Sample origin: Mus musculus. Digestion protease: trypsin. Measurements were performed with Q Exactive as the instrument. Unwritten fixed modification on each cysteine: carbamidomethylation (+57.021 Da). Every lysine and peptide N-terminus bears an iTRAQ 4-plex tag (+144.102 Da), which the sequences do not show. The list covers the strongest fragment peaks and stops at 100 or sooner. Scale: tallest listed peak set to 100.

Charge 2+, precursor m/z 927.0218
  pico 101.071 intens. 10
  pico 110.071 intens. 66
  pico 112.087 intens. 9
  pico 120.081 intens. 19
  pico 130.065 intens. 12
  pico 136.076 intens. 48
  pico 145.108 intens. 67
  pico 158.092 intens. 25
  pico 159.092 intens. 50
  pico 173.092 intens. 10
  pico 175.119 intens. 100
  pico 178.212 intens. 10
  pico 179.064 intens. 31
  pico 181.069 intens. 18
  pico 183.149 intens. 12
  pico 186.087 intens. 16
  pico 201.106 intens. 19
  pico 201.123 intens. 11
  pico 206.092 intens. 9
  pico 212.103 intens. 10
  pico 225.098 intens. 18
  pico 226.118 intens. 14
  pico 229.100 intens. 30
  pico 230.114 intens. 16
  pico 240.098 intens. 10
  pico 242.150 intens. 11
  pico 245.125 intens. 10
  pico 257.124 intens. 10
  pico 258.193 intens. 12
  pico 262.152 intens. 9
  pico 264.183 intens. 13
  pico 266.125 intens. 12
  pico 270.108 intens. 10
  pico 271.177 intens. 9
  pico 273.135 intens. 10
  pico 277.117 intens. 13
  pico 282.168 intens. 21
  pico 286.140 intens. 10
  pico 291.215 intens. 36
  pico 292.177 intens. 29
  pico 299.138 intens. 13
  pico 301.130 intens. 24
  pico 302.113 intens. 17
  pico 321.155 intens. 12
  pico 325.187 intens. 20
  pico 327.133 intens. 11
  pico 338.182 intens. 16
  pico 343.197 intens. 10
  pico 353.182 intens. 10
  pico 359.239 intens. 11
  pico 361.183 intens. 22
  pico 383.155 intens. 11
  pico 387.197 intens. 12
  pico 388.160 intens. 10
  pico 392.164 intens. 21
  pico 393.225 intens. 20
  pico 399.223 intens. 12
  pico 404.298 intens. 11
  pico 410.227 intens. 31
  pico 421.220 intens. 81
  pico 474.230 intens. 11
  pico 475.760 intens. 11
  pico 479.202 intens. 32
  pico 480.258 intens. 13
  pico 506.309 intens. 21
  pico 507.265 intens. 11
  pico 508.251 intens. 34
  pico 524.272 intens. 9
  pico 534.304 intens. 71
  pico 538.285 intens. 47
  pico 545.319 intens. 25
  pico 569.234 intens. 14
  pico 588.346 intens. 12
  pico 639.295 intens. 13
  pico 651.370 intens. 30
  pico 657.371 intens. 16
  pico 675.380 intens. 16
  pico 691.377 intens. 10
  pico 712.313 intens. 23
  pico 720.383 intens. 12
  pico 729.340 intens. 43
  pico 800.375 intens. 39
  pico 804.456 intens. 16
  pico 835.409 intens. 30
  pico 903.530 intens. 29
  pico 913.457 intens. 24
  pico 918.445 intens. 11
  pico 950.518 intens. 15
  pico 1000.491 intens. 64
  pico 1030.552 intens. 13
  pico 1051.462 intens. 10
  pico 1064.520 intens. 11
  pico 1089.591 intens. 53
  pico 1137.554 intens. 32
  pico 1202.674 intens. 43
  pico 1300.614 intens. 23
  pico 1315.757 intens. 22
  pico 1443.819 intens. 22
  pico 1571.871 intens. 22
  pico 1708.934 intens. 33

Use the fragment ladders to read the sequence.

The precursor at m/z 927.0218 with charge 2+ has a neutral mass of 1852.029 Da.

y series, C-terminal residue first, counted from water plus a proton (19.018):
y1 175.119: +156.101 = R
y2 262.152: +87.033 = S
y? 691.377: +429.225 = an open gap
y? 804.456: +113.079 = L/I
y? 903.530: +99.074 = V
y? 1089.591: +186.061 = perhaps W, or A + D, or E + G (order unknown)
y? 1202.674: +113.083 = L/I
y? 1315.757: +113.083 = L/I
y? 1443.819: +128.062 = Q
y? 1571.871: +128.052 = Q
Final y -> MH+: 281.17 = H with the terminal +144.10

Beginning at a proton (1.007), read the b ions from the N-terminus:
b1 282.168: +281.161 = H with the terminal +144.10
b2 410.227: +128.059 = Q
b3 538.285: +128.058 = Q
b4 651.370: +113.085 = L/I
b? 950.518: +299.148 = perhaps L/I + W (order unknown)

Sequence with mass gaps: HQQLL<186.061>VL<429.225>SR. Mass does not tell L from I, so L stands for either.

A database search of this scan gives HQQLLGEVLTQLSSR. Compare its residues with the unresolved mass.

186.061: GE, 186.064 by calculation
429.225: TQLS, 429.222 by calculation
Whole peptide: calculated 1852.029 Da, measured 1852.029.

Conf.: secure
Marked peaks: 175.119 -> y1; 145.108 -> whole tag; 110.071 -> immonium H; 1089.591 -> y10; 538.285 -> b3; 1202.674 -> y11; 410.227 -> b2; 651.370 -> b4; 903.530 -> y8; 158.092 -> y1-NH3; 1571.871 -> y14; 1315.757 -> y12; 1443.819 -> y13; 282.168 -> b1; 325.187 -> int LTQ-H2O; 804.456 -> y7; 950.518 -> b7; 399.223 -> int LGEV; 475.760 -> b7^2+; 286.140 -> int GEV; 101.071 -> immonium Q; 245.125 -> y2-NH3; 343.197 -> int LTQ; 691.377 -> y6; 262.152 -> y2; 112.087 -> immonium R-NH3